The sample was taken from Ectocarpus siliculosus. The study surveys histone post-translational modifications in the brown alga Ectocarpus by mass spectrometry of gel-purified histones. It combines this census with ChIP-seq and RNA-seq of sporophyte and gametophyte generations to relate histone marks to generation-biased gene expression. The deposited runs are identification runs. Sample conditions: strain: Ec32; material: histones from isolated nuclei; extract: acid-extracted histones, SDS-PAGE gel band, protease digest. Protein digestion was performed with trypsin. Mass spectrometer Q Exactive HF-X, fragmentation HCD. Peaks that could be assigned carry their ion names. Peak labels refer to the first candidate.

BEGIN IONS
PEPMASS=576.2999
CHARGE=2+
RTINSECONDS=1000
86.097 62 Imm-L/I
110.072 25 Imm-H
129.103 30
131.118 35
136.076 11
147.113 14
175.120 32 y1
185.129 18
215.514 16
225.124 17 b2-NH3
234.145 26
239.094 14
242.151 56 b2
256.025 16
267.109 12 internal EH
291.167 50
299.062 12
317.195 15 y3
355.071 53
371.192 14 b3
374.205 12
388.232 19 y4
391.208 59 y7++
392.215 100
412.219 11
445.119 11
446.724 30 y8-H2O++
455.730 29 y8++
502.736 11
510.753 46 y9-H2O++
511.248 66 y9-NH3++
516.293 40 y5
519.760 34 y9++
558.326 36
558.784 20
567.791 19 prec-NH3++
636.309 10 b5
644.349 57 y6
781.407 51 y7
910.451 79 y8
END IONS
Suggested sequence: IQEHQQAAAR (0.99)
Mods: none
Theoretical neutral mass: 1150.5843 Da
Share of listed intensity explained: 61%
Backbone bonds with an ion: 8 of 9
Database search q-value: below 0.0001
Source protein: Uncharacterized protein (Esi_0039_0042, D7FZW7)
Neutral mass: 1150.585 Da
Order taken from the database: none